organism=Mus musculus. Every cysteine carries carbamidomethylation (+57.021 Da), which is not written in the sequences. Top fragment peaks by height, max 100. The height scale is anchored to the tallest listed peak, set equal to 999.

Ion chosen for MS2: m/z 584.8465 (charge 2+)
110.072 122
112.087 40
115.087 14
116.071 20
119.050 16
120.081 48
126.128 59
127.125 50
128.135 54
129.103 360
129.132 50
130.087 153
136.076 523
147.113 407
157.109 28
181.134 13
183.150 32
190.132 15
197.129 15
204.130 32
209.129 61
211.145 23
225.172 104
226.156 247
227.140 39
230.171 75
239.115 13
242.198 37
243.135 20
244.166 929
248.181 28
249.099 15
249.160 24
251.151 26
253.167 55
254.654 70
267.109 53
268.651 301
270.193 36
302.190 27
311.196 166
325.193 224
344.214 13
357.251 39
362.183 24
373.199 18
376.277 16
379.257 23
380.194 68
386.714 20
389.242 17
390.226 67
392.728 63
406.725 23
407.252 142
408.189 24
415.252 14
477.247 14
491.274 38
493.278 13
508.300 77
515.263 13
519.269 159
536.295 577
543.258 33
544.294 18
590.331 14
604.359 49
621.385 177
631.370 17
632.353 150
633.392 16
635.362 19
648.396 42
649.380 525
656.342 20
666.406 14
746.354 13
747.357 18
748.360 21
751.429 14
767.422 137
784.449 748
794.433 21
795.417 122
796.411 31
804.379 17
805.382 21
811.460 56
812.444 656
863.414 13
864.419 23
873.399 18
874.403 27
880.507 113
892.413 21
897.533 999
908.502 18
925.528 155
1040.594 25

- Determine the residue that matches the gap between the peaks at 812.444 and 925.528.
  Gap of 113.084 observed, consistent with residue mass 113.084 for leucine or isoleucine (L/I).

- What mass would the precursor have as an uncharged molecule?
  Neutral mass = 2 × (m/z − 1.00728) = 1167.678 Da.

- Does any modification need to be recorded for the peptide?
  Yes, specifically phosphorylation on S4.

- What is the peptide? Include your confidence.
  KKIS(+79.97)FKIPK, 95%

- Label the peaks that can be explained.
  120.081	imm(F)
129.103	y1-H2O
130.087	y1-NH3
147.113	y1
226.156	y2-H2O
227.140	y2-NH3
244.166	y2
357.251	y3
406.725	b6^2
519.269	b4-H2O
784.449	a6
794.433	b6-H2O
795.417	b6-NH3
796.411	b6-NH3+i
812.444	b6
897.533	a7
908.502	b7-NH3
925.528	b7
1040.594	y8

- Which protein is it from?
  Transcriptional protein SWT1 (Swt1, Q9DBQ9), residues 231 to 239.

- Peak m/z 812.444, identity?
  That's b6 at m/z 812.444, in other words the first 6 residues (KKISFK), charge 1+.

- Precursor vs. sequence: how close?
  Theoretical m/z = 584.8463, thus error = +0.3 ppm.

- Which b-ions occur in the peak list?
  b6 and b7.